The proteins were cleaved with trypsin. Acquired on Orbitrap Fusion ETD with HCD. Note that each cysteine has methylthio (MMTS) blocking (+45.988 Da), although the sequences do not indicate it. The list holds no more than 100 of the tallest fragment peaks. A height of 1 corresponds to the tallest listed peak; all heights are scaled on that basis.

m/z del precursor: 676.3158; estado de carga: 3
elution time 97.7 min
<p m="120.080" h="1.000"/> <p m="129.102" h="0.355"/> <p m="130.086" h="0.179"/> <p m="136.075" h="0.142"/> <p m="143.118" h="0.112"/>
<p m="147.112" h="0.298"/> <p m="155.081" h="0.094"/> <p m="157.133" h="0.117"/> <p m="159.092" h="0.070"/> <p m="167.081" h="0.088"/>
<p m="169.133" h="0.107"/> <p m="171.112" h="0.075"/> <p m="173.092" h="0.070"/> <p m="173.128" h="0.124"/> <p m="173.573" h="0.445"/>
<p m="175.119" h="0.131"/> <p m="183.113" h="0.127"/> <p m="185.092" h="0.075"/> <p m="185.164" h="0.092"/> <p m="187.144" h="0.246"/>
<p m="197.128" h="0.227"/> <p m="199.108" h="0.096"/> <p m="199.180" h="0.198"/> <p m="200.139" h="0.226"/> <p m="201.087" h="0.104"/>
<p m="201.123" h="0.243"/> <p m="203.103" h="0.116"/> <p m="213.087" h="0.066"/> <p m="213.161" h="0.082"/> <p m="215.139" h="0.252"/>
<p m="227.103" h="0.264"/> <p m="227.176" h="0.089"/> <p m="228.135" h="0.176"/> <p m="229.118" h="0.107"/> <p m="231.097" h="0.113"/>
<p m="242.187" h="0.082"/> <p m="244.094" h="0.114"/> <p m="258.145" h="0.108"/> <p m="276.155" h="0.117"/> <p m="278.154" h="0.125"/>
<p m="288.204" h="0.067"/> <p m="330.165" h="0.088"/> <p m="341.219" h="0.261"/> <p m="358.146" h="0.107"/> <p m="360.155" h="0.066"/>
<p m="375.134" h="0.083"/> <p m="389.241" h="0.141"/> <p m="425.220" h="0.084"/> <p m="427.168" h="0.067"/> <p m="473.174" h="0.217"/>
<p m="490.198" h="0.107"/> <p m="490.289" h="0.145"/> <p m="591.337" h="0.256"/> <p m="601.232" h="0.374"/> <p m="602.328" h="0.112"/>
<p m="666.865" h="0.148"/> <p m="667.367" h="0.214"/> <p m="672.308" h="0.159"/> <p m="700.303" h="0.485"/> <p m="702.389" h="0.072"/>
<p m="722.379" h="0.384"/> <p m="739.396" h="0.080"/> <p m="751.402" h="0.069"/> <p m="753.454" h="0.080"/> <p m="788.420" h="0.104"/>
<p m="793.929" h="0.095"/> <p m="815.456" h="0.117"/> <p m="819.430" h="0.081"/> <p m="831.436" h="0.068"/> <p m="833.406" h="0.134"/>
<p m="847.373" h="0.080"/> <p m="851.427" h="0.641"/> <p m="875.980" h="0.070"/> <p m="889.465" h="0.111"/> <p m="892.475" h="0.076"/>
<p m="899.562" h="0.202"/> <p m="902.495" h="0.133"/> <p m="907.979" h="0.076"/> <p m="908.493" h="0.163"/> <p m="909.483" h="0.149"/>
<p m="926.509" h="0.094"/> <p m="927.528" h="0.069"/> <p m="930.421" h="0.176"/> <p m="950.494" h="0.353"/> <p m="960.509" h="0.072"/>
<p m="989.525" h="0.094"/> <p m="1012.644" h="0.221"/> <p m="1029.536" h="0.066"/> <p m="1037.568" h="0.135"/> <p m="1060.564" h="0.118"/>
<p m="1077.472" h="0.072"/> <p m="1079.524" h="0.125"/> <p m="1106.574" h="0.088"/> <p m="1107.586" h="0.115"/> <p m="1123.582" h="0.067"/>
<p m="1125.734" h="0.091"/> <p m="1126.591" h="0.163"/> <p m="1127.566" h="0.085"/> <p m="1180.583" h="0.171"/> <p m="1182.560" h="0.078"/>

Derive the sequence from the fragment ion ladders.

Precursor: m/z 676.3158; charge: 3+; neutral mass: 2025.926 Da.

The y ladder begins at 19.018 (water plus a proton) and is read from the C-terminus:
y1 147.112: +128.094 = K
y2 276.155: +129.043 = E
y3 389.241: +113.086 = L/I
y4 490.289: +101.048 = T
y5 591.337: +101.048 = T
y6 722.379: +131.042 = M
y7 851.427: +129.048 = E
y8 950.494: +99.067 = V
y9 1079.524: +129.030 = E
y10 1180.583: +101.059 = T
What remains between the final y ion and the whole peptide (MH+)? 846.35 = a gap of unknown composition

b series, reading in from the N-terminus, initial value a proton (1.007):
b2 227.103: +226.096 = a mass that would fit E + P
b3 358.146: +131.043 = M
b4 473.174: +115.028 = D
b5 601.232: +128.058 = Q
b6 700.303: +99.071 = V
b7 847.373: +147.070 = F
b9 1077.472: +230.099 = a mass that would fit E + T, or M + V

What the steps support is {226.096}MDQVFTEVEMTTLEK; they leave the rest open. I and L are not distinguished.

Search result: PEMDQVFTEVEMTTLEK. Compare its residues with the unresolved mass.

226.096 Da is PE, whose residues add up to 226.095.
Its calculated mass is 2025.927 Da, and the precursor gives 2025.926.

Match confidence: 99%
Fragment annotation: y1 +K = 147.112, y2 +E = 276.155, y3 +L = 389.241, y4 +T = 490.289, y5 +T = 591.337, y6 +M = 722.379, y7 +E = 851.427, y8 +V = 950.494, y9 +E = 1079.524, y10 +T = 1180.583, b2 +PE = 227.103, b3 +M = 358.146, b4 +D = 473.174, b5 +Q = 601.232, b6 +V = 700.303, b7 +F = 847.373, b9 +TE = 1077.472, y1-H2O = 129.102, y1-NH3 = 130.086, y2-H2O = 258.145, y7-H2O = 833.406, b8-H2O = 930.421, a2 = 199.108, a6 = 672.308, internal MDQ = 375.134, immonium F = 120.080